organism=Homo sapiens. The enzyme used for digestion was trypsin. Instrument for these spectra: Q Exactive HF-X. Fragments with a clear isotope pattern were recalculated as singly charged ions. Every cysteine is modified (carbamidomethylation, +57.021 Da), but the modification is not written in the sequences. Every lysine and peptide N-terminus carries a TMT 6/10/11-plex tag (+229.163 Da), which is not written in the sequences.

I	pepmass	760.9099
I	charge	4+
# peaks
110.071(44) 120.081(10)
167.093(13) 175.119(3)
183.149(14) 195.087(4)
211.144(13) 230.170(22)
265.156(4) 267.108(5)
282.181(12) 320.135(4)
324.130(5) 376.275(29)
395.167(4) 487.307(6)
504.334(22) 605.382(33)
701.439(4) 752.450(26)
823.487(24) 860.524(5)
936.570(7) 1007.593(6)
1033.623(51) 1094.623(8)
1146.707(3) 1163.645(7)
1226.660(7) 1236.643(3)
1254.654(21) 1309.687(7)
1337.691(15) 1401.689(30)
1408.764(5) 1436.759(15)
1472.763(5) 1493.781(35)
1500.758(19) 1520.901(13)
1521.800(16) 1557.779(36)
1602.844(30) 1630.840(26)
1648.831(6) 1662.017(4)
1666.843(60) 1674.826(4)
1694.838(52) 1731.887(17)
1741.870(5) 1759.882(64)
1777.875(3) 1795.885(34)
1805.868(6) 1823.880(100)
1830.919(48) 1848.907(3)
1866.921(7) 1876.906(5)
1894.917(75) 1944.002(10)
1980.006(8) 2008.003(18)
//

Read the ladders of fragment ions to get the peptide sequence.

A neutral mass of 3039.610 Da follows from the precursor at m/z 760.9099 with charge 4+.

For the y series, read from the C-terminus and start from water plus a proton (19.018):
y1 376.275: +357.257 = K(+229.16)
y2 504.334: +128.059 = Q
y3 605.382: +101.048 = T
y4 752.450: +147.068 = F
y5 823.487: +71.037 = A
y6 936.570: +113.083 = L/I
y7 1033.623: +97.053 = P
y8 1146.707: +113.084 = L/I
The whole peptide (MH+) lies 1893.91 above the last y ion, matching a stretch that the mass alone does not identify

Reading from the N-terminal end, the b series starts at a proton (1.007):
b(n) 860.524: +859.517 = a stretch that the mass alone does not identify
b(n) 1007.593: +147.069 = F
b(n) 1094.623: +87.030 = S
b(n) 1254.654: +160.031 = C(+57.02)
b(n) 1401.689: +147.035 = M(+15.99)
b(n) 1500.758: +99.069 = V
b(n) 1557.779: +57.021 = G
b(n) 1694.838: +137.059 = H
b(n) 1823.880: +129.042 = E
b(n) 1894.917: +71.037 = A
b(n) 2008.003: +113.086 = L/I

The steps fix [859.517 Da]FSCM(ox)VGHEALPLAFTQK, where a mass stands for residues that they leave open. Any L could be I.

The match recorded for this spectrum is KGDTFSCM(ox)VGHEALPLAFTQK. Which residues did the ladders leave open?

(tmt)-K(tmt)GDT weighs 859.517, for the gap of 859.517.
Whole peptide: calculated 3039.613 Da, measured 3039.610.

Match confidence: very high
Peak assignments: 376.275: y1, 504.334: y2, 605.382: y3, 752.450: y4, 823.487: y5, 936.570: y6, 1033.623: y7, 1146.707: y8, 860.524: b4, 1007.593: b5, 1094.623: b6, 1254.654: b7, 1401.689: b8, 1500.758: b9, 1557.779: b10, 1694.838: b11, 1823.880: b12, 1894.917: b13, 2008.003: b14, 487.307: y2-NH3, 1236.643: b7-H2O, 1337.691: b8-CH4SO, 1436.759: b9-CH4SO, 1493.781: b10-CH4SO, 1630.840: b11-CH4SO, 1759.882: b12-CH4SO, 1805.868: b12-H2O, 1830.919: b13-CH4SO, 1876.906: b13-H2O, 1944.002: b14-CH4SO, 1226.660: a7, 1472.763: a9, 1666.843: a11, 1795.885: a12, 1866.921: a13, 1980.006: a14, 167.093: int(GH-CO), 183.149: int(LP-CO), 195.087: int(GH), 211.144: int(LP), 267.108: int(HE), 282.181: int(ALP), 324.130: int(GHE), 395.167: int(GHEA), 110.071: Imm-H, 120.081: Imm-F, 230.170: tag ion